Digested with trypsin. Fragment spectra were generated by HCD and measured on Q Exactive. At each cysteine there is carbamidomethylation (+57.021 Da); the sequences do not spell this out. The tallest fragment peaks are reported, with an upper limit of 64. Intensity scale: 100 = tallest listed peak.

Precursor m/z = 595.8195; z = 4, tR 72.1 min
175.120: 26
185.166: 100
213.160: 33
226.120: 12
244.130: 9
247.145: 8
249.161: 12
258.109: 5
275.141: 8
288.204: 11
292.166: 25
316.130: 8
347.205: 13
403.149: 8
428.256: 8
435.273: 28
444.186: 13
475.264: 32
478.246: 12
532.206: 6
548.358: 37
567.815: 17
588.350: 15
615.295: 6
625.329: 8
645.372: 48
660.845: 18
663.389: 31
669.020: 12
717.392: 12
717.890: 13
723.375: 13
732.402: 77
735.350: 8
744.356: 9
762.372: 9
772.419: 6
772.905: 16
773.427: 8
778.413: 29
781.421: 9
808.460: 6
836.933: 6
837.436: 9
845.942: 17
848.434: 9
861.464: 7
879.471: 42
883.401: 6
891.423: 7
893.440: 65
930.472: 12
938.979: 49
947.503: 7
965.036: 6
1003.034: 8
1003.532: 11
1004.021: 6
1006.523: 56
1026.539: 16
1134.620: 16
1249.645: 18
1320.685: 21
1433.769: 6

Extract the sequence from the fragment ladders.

In neutral form, the 4+ precursor at m/z 595.8195 has a mass of 2379.249 Da.

y series, read from the C-terminus, starting from water plus a proton (19.018):
y1 175.120: +156.102 = R
y2 288.204: +113.084 = L/I
y3 435.273: +147.069 = F
y4 548.358: +113.085 = L/I
y5 663.389: +115.031 = D
y6 778.413: +115.024 = D
y7 893.440: +115.027 = D
y8 1006.523: +113.083 = L/I
y9 1134.620: +128.097 = K
y10 1249.645: +115.025 = D
y11 1320.685: +71.040 = A
y12 1433.769: +113.084 = L/I
From: last y ion; to: whole peptide (MH+); difference: 946.49 = an open gap

b series from the N-terminal end, starting value H+ (1.007):
b2 213.160: +212.153 = a gap that could be L/I + V
b ion 947.503: +734.343 = an open gap

That gives {212.153}{734.343}LADKLDDDLFLR; these steps do not settle the rest. Leu and Ile weigh the same, so both are written L.

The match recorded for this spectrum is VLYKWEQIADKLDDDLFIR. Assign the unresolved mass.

212.153 Da is VL, whose residues add up to 212.152.
734.343 Da is YKWEQ, whose residues add up to 734.339.
Whole peptide: calculated 2379.247 Da, measured 2379.249.

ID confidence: near certain
Peak labels: {"y1": 175.120, "a2": 185.166, "b2": 213.160, "internal DK": 244.130, "internal EQ": 258.109, "y2": 288.204, "internal YK": 292.166, "internal WE": 316.130, "internal IADK": 428.256, "y3": 435.273, "internal WEQ": 444.186, "internal YKW": 478.246, "y4": 548.358, "y9^2+": 567.815, "y10^2+": 625.329, "y5-H2O": 645.372, "y11^2+": 660.845, "y5": 663.389, "y16^3+": 669.020, "y12^2+": 717.392, "y12^2+ isotope": 717.890, "y17^3+": 723.375, "y13-H2O^2+": 772.419, "y13-NH3^2+": 772.905, "y6": 778.413, "y13^2+": 781.421, "y14-H2O^2+": 836.933, "y14-H2O^2+ isotope": 837.436, "y14^2+": 845.942, "y7": 893.440, "b7-NH3": 930.472, "y15^2+": 938.979, "b7": 947.503, "y16^2+": 1003.034, "y16^2+ isotope": 1003.532, "y8": 1006.523, "y9": 1134.620, "y10": 1249.645, "y11": 1320.685, "y12": 1433.769}